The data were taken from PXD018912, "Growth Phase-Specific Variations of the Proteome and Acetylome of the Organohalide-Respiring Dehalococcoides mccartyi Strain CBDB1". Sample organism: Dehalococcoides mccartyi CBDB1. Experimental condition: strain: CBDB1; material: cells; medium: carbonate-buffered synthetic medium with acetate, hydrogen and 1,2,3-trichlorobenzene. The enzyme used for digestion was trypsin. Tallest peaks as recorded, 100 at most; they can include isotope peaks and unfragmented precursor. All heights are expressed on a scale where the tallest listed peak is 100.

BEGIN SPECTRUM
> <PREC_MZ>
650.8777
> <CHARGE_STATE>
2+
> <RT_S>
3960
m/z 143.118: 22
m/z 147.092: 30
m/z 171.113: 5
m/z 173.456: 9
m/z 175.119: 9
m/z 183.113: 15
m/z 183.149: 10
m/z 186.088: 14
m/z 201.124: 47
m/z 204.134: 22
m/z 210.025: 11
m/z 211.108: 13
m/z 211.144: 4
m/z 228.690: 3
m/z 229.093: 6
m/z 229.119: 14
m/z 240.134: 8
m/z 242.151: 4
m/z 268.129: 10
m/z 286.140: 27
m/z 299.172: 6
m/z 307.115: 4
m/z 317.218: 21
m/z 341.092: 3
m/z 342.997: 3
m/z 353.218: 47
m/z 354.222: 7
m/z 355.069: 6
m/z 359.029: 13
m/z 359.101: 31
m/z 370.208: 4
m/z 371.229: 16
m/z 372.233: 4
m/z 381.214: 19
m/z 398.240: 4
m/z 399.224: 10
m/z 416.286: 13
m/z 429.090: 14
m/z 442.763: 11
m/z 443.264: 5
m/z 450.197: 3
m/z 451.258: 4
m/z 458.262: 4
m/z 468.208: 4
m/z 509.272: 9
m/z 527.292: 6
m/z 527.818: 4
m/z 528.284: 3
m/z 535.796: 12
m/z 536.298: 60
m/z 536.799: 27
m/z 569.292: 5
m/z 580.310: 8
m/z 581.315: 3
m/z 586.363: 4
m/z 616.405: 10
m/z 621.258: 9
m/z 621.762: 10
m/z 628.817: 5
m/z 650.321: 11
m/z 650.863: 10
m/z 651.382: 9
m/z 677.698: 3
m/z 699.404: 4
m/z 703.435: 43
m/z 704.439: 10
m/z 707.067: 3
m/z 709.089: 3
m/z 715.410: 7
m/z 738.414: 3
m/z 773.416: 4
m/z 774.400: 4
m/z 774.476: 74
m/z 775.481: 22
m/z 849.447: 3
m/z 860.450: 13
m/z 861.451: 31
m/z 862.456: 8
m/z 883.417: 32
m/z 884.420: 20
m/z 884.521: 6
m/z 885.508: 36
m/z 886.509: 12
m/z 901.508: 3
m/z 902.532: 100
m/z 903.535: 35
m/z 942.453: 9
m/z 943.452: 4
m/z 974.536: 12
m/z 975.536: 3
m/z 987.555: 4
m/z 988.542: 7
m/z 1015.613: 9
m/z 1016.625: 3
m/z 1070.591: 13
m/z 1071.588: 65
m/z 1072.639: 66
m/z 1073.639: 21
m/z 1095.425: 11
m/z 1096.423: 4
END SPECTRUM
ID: EVGIQASSLVLGK (99%)
Modified residues: none | Molecular formula: C57H101N15O19 | Explained intensity: 52% | Bond coverage: 10 of 12 | Protein's organism: Dehalococcoides mccartyi | Precursor neutral mass: 1299.741 Da
Matched peaks: y2+ 204.134 | y3+ 317.218 | y4+ 416.286 | y6+ 616.405 | y7+ 703.435 | y8+ 774.476 | y9+ 902.532 | y10+ 1015.613 | y11+ 1072.639 | y12++ 586.363 | b2+ 229.119 | b3+ 286.140 | b4+ 399.224 | y9-H2O+ 884.521 | y9-NH3+ 885.508 | y9-H2O++ 442.763 | y11-H2O++ 527.818 | b2-H2O+ 211.108 | b3-H2O+ 268.129 | b4-H2O+ 381.214 | b5-H2O+ 509.272 | b6-H2O+ 580.310 | a2+ 201.124 | a4+ 371.229 | int GI-CO 143.118 | int GI 171.113 | int IQ 242.151 | int GIQ 299.172 | int GIQA 370.208 | int VGIQ 398.240 | a4+ 13C 372.233 | y9-H2O++ 13C 443.264 | b6-H2O+ 13C 581.315 | y7+ 13C 704.439 | y8+ 13C 775.481 | y9-NH3+ 13C 886.509 | y9+ 13C 903.535 | y10+ 13C 1016.625 | y11+ 13C 1073.639